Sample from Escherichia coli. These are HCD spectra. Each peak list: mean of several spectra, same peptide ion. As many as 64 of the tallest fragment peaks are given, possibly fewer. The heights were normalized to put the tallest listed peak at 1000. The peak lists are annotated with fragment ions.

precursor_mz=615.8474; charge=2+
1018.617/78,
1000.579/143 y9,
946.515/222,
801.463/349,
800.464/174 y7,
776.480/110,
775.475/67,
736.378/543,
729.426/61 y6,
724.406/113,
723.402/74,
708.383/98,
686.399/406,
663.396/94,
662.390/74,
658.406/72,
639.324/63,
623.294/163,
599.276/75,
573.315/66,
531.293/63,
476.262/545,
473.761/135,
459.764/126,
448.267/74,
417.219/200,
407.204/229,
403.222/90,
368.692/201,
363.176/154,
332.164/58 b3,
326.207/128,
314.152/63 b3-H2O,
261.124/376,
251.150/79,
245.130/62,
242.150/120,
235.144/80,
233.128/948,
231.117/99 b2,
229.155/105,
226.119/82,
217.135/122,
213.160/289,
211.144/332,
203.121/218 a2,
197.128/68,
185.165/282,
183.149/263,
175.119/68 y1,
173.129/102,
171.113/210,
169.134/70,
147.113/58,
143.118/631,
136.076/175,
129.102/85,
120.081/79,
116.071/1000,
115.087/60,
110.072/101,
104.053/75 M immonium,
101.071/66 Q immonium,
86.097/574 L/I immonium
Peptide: MVTVAELQALR, probability 0.90
Formula: C53H95N15O16S
Monoisotopic mass: 1229.6802 Da
Share of listed intensity explained: 13%
Bond coverage: 5 of 10
Residues the ladder does not order: M1-V2, E6-L10